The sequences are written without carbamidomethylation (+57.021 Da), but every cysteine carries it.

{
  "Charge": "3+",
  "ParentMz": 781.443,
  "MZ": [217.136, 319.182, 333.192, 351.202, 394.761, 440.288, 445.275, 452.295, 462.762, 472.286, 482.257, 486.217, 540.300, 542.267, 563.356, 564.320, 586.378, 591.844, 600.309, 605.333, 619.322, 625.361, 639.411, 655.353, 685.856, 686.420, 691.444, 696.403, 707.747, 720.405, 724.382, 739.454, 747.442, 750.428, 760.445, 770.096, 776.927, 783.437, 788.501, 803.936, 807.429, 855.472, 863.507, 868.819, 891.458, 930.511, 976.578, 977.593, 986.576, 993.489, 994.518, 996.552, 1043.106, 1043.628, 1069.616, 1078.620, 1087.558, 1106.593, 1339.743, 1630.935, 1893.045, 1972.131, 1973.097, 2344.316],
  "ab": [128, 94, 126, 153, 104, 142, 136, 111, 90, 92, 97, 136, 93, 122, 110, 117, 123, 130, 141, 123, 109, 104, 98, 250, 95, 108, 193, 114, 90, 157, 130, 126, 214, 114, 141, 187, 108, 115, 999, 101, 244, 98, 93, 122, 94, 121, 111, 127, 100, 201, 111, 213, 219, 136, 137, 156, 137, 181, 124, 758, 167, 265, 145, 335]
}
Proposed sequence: GEALDLLHGSLFLSTPKIVFGK - confident, 99%
Theoretical neutral mass: 2341.3046 Da
Explained intensity: 48%
Bonds covered: 15 of 21
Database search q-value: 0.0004
Organism: Mus musculus
Precursor neutral mass: 2341.307 Da
Ions assigned:
y7	788.50
y15	1630.94
y18	1972.13
y19++	1043.11
y14++	747.44
b19++	996.55
b10	993.49
y6	691.44
b11	1106.59
b18	1893.05
y20++	1078.62
y3	351.20
internal-TPKI	440.29
y20-H2O++	1069.62
b5	486.22
y8++	445.28
y3-H2O	333.19
y9	976.58
y5	563.36
y7++	394.76
y18++	986.58
y16-H2O++	863.51

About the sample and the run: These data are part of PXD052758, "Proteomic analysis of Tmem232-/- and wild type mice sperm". The sample is from Mus musculus. The study asks how loss of the transmembrane protein TMEM232 causes immotile, malformed sperm and male infertility in mice. Sperm from caudal epididymides of three Tmem232 knockout and three wild-type adult mice were compared by TMT-labelled quantitative proteomics. Recorded for this sample: material: sperm from caudal epididymis; time: 8 weeks old; multiplexed genotypes: Tmem232 knockout and wild type. Proteolysis: trypsin. The peptides were measured on timsTOF Pro. The peak lists were processed by MaxQuant, which moves fragments of known charge to their 1+ m/z.